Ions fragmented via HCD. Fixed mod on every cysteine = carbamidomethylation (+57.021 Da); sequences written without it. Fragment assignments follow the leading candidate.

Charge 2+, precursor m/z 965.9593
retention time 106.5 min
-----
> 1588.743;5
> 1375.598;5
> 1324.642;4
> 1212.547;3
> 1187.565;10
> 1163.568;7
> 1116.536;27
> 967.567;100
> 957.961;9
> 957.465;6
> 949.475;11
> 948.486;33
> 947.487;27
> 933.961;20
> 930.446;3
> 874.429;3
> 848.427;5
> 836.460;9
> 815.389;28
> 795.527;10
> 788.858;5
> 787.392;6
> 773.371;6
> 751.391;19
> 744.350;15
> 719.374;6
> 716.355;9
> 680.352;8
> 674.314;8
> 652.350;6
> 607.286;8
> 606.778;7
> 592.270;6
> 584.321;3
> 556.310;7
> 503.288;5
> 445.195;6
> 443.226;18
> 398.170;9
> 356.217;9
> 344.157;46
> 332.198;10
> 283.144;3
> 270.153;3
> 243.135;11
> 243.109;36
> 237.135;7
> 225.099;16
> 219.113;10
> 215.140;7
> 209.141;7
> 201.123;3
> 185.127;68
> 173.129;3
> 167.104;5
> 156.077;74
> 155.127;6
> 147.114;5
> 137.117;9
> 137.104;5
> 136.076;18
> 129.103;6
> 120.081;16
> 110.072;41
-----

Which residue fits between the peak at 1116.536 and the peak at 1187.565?
Gap 71.029: alanine (A), residue mass 71.037.

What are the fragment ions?
immonium H 110.072, immonium F 120.081, immonium Y 136.076, y1 156.077, int VT-CO 173.129, int VT 201.123, b2 219.113, y2-H2O 225.099, y2 243.109, b3 332.198, y3 344.157, int PAND 398.170, y4 443.226, y5 556.310, b11++ 606.778, b5 607.286, int PANDYL 674.314, b6-CH4SO 680.352, a6 716.355, y6 719.374, b6 744.350, b7-CH4SO 751.391, a7 787.392, b7 815.389, y16++ 930.446, precursor-CH4SO++ 933.961, y10 1116.536, y11 1187.565, b11 1212.547, y12 1324.642

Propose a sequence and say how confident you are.
AFLM[+15.9949]QHAPANDYLVTSH
Confidence in the match: almost certain, 99%

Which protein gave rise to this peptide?
Lon protease homolog, mitochondrial (LONP1, P36776), residues 823 to 839.

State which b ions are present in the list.
b2, b3, b5, b6, b7 and b11.

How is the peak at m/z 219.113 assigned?
m/z 219.113 = b2; the first 2 residues (AF), charge 1+.

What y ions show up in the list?
y1, y2, y3, y4, y5, y6, y10, y11, y12 and y16.